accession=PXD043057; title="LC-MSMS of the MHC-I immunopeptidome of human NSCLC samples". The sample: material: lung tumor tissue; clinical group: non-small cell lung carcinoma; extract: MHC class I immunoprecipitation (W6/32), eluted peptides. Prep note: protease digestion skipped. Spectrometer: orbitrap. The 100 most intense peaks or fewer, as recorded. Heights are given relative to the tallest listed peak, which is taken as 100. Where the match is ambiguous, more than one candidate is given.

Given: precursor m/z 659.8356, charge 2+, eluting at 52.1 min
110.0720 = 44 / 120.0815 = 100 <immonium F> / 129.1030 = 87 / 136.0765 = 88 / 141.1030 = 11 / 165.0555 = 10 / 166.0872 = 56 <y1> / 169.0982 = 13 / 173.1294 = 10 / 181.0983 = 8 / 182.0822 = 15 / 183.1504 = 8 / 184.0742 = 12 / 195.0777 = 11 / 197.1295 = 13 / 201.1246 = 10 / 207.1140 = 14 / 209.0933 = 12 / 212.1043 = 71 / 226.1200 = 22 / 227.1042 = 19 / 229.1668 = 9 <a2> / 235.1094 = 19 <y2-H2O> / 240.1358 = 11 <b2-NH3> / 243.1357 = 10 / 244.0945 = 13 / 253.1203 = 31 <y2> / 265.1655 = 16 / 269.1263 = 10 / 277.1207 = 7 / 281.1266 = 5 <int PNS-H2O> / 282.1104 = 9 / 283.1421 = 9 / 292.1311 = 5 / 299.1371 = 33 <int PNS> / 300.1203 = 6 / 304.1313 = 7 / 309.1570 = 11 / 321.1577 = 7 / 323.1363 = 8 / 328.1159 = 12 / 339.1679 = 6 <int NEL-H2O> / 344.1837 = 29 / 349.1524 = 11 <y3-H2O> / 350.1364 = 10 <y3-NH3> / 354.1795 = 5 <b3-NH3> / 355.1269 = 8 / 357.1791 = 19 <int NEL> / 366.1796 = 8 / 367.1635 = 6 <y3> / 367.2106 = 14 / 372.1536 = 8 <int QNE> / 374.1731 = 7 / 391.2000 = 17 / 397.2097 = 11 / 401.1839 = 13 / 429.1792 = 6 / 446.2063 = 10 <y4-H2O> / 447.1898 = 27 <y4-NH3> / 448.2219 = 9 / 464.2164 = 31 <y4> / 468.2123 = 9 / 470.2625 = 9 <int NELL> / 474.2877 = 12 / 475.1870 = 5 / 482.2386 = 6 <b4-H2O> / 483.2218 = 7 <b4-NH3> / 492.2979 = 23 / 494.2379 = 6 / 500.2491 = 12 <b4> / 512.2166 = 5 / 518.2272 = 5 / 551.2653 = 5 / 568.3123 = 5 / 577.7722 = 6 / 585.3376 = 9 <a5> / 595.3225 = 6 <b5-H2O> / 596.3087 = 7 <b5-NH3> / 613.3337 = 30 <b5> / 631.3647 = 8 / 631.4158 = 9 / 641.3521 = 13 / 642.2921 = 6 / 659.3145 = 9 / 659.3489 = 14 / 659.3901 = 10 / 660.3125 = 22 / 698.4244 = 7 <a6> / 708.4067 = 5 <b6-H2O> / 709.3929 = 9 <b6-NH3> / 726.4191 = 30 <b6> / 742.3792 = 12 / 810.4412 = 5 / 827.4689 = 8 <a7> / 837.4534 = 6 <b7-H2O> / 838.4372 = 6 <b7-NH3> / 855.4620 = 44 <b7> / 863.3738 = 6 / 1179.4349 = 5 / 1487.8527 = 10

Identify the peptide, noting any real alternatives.
KQNELLEPNSF
How sure: secure
Next best: n/a

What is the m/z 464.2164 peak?
The peak at m/z 464.2164 is y4: the last 4 residues (PNSF), charge 1+.

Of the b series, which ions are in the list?
b4, b5, b6 and b7.